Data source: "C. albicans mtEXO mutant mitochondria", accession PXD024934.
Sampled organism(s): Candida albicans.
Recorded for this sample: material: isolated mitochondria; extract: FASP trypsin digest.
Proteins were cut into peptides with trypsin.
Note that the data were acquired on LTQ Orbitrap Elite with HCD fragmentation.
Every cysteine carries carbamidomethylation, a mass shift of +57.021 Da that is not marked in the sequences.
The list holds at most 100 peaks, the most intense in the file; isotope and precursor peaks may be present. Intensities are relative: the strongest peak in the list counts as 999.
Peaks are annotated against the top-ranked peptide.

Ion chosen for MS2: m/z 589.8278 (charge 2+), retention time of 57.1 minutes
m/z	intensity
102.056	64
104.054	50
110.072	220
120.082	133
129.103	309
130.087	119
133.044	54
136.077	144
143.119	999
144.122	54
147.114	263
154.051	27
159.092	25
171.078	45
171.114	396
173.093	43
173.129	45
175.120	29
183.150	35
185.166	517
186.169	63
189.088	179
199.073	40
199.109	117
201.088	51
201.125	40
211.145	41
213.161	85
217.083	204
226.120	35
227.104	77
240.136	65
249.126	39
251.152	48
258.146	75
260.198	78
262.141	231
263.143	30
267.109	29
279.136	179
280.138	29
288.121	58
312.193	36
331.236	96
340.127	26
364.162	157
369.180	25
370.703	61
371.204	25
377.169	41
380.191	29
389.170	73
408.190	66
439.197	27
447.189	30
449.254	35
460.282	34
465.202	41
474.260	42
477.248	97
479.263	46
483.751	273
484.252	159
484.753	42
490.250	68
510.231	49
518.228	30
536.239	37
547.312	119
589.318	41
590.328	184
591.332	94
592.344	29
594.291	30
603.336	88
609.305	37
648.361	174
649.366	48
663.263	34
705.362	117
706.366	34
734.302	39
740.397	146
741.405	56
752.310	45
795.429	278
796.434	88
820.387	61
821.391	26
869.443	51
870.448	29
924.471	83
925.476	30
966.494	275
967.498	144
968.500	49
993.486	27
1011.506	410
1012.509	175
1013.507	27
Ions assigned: y1 +K (147.114), y2 +D (262.141), y3 +D (377.169), y4 +L (490.250), y5 +L (603.336), y6 +H (740.397), y6 2+ (370.703), y7 +E (869.443), y8 +P (966.494), y8 2+ (483.751), b2 +VI (213.161), y1-H2O (129.103), y1-NH3 (130.087), a2 (185.166), internal PEH (364.162), internal IPEH (477.248), internal HLLD (479.263), internal PEHLLD (705.362), immonium E (102.056), immonium H (110.072), a2 isotope (186.169), y2 isotope (263.143), y6 2+ isotope (371.204), y8 2+ isotope (484.252), y8 2+ 2nd isotope (484.753), internal PEHLLD isotope (706.366), y6 isotope (741.405), y7 isotope (870.448), y8 isotope (967.498), y8 2nd isotope (968.500)
Possible peptides:
1) VIPEHLLDDK | 99%
PTMs: none | Precursor error: +5.7 ppm | Intensity explained: 38% | Backbone bonds with an ion: 8 of 9 | Precursor neutral mass: 1177.641 Da | Stretches of unproven order: V1-I2